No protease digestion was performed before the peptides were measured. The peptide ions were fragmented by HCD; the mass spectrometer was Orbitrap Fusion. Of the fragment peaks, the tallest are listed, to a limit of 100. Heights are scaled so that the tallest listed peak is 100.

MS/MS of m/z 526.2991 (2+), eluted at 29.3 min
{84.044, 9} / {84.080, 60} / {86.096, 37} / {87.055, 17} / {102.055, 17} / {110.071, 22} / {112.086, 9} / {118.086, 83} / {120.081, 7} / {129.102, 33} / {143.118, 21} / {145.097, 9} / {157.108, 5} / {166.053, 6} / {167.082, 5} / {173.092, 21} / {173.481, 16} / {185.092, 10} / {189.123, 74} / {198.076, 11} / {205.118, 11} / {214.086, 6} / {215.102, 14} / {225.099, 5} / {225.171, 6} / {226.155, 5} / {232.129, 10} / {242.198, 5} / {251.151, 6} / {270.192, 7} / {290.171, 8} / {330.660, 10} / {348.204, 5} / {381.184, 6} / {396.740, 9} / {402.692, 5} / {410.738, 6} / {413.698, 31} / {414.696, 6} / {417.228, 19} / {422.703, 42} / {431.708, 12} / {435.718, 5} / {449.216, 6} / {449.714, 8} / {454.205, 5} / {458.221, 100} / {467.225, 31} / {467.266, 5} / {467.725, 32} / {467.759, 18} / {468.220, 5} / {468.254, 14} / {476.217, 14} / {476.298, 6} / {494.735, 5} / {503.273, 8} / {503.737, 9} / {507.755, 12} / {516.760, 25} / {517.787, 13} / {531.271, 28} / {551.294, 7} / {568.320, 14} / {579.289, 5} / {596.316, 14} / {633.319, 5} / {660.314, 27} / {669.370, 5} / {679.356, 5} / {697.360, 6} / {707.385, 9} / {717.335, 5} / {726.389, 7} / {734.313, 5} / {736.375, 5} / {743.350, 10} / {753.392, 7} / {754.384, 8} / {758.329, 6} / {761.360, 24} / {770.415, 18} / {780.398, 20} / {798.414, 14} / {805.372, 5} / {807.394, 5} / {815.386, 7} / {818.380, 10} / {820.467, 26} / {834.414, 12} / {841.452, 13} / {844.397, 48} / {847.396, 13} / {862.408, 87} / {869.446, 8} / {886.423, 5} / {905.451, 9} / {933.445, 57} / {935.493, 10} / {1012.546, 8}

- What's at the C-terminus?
  Valine, i.e. V.

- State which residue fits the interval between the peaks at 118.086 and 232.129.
  That is a gap of 114.043, so it matches asparagine (N) (residue mass 114.043).

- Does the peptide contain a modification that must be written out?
  No, there is none to report.

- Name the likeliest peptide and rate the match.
  KPLHSSGINV
Confidence in the match: very high, 98%

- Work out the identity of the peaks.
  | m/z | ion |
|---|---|
| 84.080 | immonium K-NH3 |
| 86.096 | immonium L/I |
| 87.055 | immonium N |
| 110.071 | immonium H |
| 118.086 | y1 |
| 215.102 | y2-NH3 |
| 226.155 | b2 |
| 232.129 | y2 |
| 410.738 | b8^2 |
| 467.759 | b9^2 |
| 476.298 | b4 |
| 517.787 | p-NH3^2 |
| 707.385 | b7 |
| 820.467 | b8 |
Likely interfering peptide: RLM[+15.9949]NETTAV, charge 2, m/z 525.77; its peaks: y2 189.123, b2 270.192, y3 290.171, b3 417.228, b4 531.271, b5 660.314, b6 761.360, b7 862.408, b8 933.445